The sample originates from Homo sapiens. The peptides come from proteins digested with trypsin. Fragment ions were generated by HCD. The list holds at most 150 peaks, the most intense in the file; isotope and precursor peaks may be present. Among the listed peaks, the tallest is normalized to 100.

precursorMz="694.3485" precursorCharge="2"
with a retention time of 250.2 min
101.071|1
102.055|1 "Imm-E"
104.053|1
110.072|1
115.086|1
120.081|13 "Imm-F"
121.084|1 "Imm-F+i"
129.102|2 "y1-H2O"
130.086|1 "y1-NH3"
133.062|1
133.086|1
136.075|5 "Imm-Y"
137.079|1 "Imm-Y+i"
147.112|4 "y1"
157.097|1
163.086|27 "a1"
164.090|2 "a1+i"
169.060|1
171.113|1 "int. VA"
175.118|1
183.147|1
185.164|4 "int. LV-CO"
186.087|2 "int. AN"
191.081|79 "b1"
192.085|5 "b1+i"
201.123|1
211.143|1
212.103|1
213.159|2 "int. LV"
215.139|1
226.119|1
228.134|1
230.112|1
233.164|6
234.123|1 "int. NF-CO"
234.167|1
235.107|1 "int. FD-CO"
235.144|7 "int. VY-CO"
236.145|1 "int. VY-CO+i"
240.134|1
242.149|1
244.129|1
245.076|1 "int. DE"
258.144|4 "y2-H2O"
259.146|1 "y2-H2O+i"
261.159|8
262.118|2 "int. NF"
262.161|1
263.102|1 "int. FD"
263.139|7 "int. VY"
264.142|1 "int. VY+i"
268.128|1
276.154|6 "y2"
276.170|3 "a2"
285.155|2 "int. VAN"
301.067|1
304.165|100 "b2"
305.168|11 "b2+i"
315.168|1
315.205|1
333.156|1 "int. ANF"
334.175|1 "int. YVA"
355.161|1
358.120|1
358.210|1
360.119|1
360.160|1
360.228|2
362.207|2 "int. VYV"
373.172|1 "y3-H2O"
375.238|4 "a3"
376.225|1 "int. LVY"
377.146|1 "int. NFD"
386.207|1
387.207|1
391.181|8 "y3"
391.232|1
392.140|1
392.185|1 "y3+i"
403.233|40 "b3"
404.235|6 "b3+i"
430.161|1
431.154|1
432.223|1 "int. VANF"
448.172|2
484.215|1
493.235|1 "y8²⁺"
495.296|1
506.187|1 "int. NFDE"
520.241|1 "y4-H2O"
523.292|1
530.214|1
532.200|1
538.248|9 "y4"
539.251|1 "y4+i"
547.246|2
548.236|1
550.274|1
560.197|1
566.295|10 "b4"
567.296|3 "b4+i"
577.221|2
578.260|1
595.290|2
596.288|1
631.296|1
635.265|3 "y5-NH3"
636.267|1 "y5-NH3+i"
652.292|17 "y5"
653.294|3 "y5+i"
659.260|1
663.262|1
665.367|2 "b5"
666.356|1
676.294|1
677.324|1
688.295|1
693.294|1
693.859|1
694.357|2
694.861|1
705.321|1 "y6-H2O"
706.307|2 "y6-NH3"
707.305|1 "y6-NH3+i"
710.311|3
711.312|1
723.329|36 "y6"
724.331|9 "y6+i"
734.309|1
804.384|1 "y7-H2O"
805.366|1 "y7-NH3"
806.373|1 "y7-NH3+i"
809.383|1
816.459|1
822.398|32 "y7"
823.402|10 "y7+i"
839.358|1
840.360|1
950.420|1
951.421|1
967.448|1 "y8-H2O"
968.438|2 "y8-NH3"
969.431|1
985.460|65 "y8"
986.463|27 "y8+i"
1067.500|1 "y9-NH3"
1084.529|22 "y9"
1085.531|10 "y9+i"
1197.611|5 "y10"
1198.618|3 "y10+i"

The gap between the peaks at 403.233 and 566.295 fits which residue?
A residue mass of 163.063, that of tyrosine (Y), matches the observed gap of 163.062.

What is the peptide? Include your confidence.
[Carbamyl]-FLVYVANFDEK (confident, 99%)